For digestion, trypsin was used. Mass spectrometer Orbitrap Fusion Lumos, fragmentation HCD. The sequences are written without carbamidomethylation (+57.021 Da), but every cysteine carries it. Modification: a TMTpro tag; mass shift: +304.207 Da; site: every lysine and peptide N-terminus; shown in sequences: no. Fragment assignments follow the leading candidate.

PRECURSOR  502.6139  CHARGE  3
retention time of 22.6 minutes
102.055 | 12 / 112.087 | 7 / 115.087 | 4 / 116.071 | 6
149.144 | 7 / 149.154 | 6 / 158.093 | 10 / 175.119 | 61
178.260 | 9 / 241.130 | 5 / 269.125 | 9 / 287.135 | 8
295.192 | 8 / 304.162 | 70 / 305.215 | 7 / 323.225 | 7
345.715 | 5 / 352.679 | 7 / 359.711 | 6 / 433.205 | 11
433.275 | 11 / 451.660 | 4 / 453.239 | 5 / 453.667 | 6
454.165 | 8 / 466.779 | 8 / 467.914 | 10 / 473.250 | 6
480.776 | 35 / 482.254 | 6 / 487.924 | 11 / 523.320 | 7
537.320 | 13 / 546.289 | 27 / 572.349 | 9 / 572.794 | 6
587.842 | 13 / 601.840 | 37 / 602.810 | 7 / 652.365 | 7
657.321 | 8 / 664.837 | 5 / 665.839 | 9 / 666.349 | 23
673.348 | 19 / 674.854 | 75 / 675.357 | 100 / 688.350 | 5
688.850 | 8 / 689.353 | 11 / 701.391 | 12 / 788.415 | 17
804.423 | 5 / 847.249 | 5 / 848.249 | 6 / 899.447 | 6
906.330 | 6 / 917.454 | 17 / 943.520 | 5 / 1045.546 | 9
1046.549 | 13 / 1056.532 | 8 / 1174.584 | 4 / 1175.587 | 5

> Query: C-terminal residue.
Arginine [R].

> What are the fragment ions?
175.12,y1 +R
304.16,y2 +E
433.21,y3 +E
546.29,y4 +I
788.42,y6 +LE
917.45,y7 +E
433.28,b1 +Q
295.19,b2^2 +R
359.71,b3^2 +E
480.78,b5^2 +LE
537.32,b6^2 +I
601.84,b7^2 +E
158.09,y1-NH3
287.14,y2-NH3
657.32,y5-H2O
899.45,y7-H2O
1056.53,y8-NH3
572.35,b2-NH3
701.39,b3-NH3
943.52,b5-NH3
102.06,immonium E
112.09,immonium R-NH3
305.22,intact tag

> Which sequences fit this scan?
QRELEIEER 99%

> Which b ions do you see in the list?
b1, b2, b3, b5, b6 and b7.

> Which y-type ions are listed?
y1, y2, y3, y4, y6 and y7.